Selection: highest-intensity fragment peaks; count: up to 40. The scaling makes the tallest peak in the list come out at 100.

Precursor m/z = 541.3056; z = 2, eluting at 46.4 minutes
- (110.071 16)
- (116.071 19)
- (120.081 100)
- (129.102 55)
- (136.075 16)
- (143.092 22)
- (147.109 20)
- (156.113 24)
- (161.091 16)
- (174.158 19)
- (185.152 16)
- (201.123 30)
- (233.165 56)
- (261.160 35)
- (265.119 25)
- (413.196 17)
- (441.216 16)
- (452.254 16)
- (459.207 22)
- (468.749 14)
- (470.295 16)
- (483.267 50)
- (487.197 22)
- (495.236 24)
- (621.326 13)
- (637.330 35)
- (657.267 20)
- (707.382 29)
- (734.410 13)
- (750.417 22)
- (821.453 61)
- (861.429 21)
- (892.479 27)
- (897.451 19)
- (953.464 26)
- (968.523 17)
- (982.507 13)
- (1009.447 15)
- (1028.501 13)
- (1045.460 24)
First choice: IFAIANAFSK - firm
Mods: none
Chemical formula: C52H80N12O13
Calculated mass: 1080.5968 Da
Explained intensity: 38%
Bond coverage: 5 of 9
Measured neutral mass: 1080.597 Da
Order taken from the database: A5-N6, A7-K10
Interpreted peaks:
m/z 120.081: imm. F
m/z 821.453: y8
m/z 233.165: a2
m/z 129.102: y1-H2O
m/z 637.330: y6
m/z 261.160: b2
m/z 750.417: y7
m/z 968.523: y9
m/z 452.254: y4

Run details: Proteins were digested with trypsin.